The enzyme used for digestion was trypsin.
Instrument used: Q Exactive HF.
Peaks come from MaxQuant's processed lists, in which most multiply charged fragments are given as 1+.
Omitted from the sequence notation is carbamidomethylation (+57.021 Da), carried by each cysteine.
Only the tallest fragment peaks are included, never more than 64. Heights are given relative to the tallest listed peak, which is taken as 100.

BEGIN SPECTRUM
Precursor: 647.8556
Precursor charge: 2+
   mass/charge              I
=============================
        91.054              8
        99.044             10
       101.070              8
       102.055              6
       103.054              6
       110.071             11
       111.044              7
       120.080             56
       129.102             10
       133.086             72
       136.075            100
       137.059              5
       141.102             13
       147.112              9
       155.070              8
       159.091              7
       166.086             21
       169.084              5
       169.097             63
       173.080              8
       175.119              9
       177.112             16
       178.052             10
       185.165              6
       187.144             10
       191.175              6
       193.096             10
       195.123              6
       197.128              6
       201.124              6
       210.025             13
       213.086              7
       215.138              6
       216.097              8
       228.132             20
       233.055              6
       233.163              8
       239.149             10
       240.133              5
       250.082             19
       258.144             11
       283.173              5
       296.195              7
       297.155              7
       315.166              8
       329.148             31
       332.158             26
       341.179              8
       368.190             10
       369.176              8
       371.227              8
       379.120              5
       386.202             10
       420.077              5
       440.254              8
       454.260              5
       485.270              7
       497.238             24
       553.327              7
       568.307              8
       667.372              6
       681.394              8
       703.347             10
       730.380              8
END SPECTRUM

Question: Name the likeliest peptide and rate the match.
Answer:
* VQSAVITVPAYF (prob. 0.99)

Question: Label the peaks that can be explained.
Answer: immonium Y = 136.075 | immonium F = 120.080 | y2 = 329.148 | internal PAY = 332.158 | y4 = 497.238 | y1 = 166.086 | b2 = 228.132 | internal SAV = 258.144 | b4-18 = 368.190 | b4 = 386.202 | internal SAVI = 371.227 | b3 = 315.166 | b7-18 = 681.394 | immonium Q = 101.070 | b4-17 = 369.176 | b5 = 485.270 | b3-18 = 297.155 | internal SAV-18 = 240.133

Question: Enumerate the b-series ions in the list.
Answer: b2, b3, b4 and b5.

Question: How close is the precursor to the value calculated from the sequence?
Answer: The m/z should be 647.8557 in theory, so the error is -0.2 ppm.